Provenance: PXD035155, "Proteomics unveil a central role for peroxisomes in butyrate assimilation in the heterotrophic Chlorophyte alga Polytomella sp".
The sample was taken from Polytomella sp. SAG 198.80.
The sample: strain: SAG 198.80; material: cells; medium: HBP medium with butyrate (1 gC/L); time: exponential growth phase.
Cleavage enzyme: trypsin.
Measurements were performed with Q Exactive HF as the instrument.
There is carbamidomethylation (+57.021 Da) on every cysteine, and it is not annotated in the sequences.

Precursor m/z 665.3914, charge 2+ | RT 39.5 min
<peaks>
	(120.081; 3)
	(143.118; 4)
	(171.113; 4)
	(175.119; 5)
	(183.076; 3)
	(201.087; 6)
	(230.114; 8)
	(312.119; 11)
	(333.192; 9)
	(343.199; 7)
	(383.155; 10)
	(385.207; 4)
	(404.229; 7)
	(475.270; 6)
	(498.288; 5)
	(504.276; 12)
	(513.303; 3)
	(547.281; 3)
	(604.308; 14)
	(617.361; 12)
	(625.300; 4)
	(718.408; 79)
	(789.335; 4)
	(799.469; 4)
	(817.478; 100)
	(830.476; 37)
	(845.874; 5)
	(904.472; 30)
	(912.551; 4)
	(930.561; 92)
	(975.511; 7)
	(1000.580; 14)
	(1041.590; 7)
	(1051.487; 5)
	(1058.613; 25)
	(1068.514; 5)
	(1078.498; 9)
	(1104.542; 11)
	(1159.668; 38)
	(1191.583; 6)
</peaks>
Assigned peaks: 143.12 (a2); 171.11 (b2); 175.12 (y1); 230.11 (internal-TQ); 343.20 (internal-TQL); 504.28 (y4); 513.30 (b5); 617.36 (y5); 718.41 (y6); 799.47 (y7-H2O); 817.48 (y7); 912.55 (y8-H2O); 930.56 (y8); 1041.59 (y9-NH3); 1058.61 (y9); 1159.67 (y10)
Putative peptide: AVTQLVTLTLDR
ID confidence: 0.99
Other possibilities: none
Monoisotopic mass: 1328.7664 Da
Error: +1.4 ppm
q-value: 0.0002
Protein match: cGMP-dependent protein kinase (PPAR00522_LOCUS3358, A0A7S0USJ8)
Position in protein: 271-282
Residues whose order the peaks leave open: A1-V2, T9-D11
Another precursor seems to contribute: EAEAVLIEAAWK, charge 2, m/z 665.36; its peaks: 201.09 (b2); 333.19 (y2); 404.23 (y3); 604.31 (y5); 830.48 (y7); 1000.58 (y9)